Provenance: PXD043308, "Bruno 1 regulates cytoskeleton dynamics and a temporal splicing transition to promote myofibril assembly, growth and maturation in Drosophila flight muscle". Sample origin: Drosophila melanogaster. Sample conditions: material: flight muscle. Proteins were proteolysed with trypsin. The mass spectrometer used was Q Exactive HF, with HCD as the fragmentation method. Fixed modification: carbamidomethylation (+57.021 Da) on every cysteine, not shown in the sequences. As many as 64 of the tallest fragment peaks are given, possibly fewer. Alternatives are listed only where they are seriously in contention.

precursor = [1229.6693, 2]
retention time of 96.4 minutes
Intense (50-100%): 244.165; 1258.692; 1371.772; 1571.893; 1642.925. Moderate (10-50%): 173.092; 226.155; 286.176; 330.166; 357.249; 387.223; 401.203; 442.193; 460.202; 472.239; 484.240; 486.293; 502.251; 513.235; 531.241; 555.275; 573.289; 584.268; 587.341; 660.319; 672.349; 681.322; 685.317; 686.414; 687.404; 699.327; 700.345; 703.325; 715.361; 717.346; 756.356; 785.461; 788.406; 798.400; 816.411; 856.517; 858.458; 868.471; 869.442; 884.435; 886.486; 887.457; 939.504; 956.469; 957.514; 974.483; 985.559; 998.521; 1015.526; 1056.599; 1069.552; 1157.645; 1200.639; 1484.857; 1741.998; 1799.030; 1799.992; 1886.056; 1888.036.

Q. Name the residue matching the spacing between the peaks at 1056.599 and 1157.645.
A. Gap 101.046: threonine (T), residue mass 101.048.

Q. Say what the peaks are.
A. 244.165 y_2; 357.249 y_3; 486.293 y_4; 587.341 y_5; 686.414 y_6; 856.517 y_8; 985.559 y_9; 1056.599 y_10; 1157.645 y_11; 1258.692 y_12; 1371.772 y_13; 1484.857 y_14; 1571.893 y_15; 1642.925 y_16; 1741.998 y_17; 1799.030 y_18; 1886.056 y_19; 173.092 b_2; 286.176 b_3; 387.223 b_4; 502.251 b_5; 573.289 b_6; 660.319 b_7; 717.346 b_8; 816.411 b_9; 887.457 b_10; 974.483 b_11; 1200.639 b_13; 226.155 y_2-H2O; 484.240 b_5-H2O; 555.275 b_6-H2O; 699.327 b_8-H2O; 798.400 b_9-H2O; 869.442 b_10-H2O; 956.469 b_11-H2O; 1069.552 b_12-H2O; 330.166 internal ITD; 401.203 internal AITD

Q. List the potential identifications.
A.
1. TAITDASGVASLLTTAEAVVTEIPK, confident, 99%

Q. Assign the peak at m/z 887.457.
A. Identity of m/z 887.457: b_10 - the first 10 residues (TAITDASGVA), charge 1+.

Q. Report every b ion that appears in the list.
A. b2, b3, b4, b5, b6, b7, b8, b9, b10, b11 and b13.

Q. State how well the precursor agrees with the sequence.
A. By calculation the m/z is 1229.6680, which means an error of +1.1 ppm.

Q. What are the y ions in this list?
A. y2, y3, y4, y5, y6, y8, y9, y10, y11, y12, y13, y14, y15, y16, y17, y18 and y19.